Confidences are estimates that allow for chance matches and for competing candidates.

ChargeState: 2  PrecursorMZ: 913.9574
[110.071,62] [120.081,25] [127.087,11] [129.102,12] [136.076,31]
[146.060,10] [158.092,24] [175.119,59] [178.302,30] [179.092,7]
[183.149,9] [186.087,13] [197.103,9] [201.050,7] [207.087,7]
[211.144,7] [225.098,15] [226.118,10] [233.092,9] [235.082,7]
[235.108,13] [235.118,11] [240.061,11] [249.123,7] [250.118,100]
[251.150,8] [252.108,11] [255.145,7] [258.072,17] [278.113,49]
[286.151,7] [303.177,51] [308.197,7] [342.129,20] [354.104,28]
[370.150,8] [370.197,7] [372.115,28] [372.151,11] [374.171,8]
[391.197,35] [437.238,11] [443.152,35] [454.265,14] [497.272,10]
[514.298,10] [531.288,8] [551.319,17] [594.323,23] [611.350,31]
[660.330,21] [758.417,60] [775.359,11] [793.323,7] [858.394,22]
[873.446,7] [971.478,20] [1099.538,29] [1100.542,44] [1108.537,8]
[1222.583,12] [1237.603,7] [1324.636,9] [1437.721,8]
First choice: NYILSHPEDFPPIER [0.99]
PTMs: none
Formula: C84H123N21O25
Theoretical neutral mass: 1825.8999 Da
Matched intensity: 54%
Organism: Scylla paramamosain
Observed mass: 1825.900 Da
What each peak is:
y1: 175.12
y4: 514.30
y5: 611.35
y6: 758.42
y7: 873.45
y9: 1099.54
b2: 278.11
b3: 391.20
y1-NH3: 158.09
y2-H2O: 286.15
y4-NH3: 497.27
y5-NH3: 594.32
b3-NH3: 374.17
a2: 250.12
internal PI-CO: 183.15
internal SH-CO: 197.10
internal SH-H2O: 207.09
internal PI: 211.14
internal SH: 225.10
internal HP: 235.12
internal PPI: 308.20
internal PED: 342.13
internal PPIE: 437.24
imm(H): 110.07
imm(F): 120.08
imm(Y): 136.08

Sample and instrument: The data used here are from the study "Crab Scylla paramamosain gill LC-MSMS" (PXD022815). Species: Scylla paramamosain. Cleaved with trypsin. The instrument was Orbitrap Fusion Lumos, and the fragmentation method was HCD.